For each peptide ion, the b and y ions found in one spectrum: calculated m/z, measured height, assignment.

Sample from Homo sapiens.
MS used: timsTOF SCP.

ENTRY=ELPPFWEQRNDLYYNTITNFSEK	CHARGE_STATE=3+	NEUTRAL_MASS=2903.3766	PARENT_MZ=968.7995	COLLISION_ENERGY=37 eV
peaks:
243.13: 63 <b2>
340.19: 51 <b3>
510.26: 6 <y4>
527.26: 42 <y9^2>
608.80: 42 <y10^2>
624.30: 27 <y5>
706.83: 32 <b11^2>
725.35: 39 <y6>
763.38: 100 <b12^2>
770.39: 42 <b6>
838.43: 59 <y7>
844.91: 64 <b13^2>
926.44: 34 <b14^2>
939.46: 38 <y15^2>
939.48: 7 <y8>
983.46: 65 <b15^2>
1033.98: 60 <b16^2>
1053.52: 58 <y9>
1068.01: 28 <y17^2>
1216.58: 62 <y10>
1283.11: 60 <y20^2>
//

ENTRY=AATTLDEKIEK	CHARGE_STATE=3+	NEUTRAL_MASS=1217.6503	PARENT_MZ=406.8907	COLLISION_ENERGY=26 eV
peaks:
276.16: 55 <y2>
323.69: 59 <y5^2>
381.21: 20 <y6^2>
389.24: 93 <y3>
437.75: 62 <y7^2>
458.26: 16 <b5>
488.27: 73 <y8^2>
517.33: 79 <y4>
538.80: 60 <y9^2>
574.31: 28 <y10^2>
646.38: 38 <y5>
761.40: 100 <y6>
830.43: 18 <b8>
874.49: 38 <y7>
975.54: 50 <y8>
1076.58: 28 <y9>
//

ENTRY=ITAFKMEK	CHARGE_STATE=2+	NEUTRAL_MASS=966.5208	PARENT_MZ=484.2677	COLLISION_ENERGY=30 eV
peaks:
276.16: 74 <y2>
407.20: 100 <y3>
535.29: 98 <y4>
682.36: 89 <y5>
753.40: 74 <y6>
821.42: 51 <b7>
854.44: 83 <y7>
//

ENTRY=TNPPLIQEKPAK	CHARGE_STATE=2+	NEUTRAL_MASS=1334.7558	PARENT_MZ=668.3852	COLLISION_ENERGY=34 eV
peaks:
313.15: 100 <b3>
315.20: 84 <y3>
572.34: 50 <y5>
700.40: 75 <y6>
813.48: 62 <y7>
926.57: 54 <y8>
1023.62: 53 <y9>
1120.67: 38 <y10>
//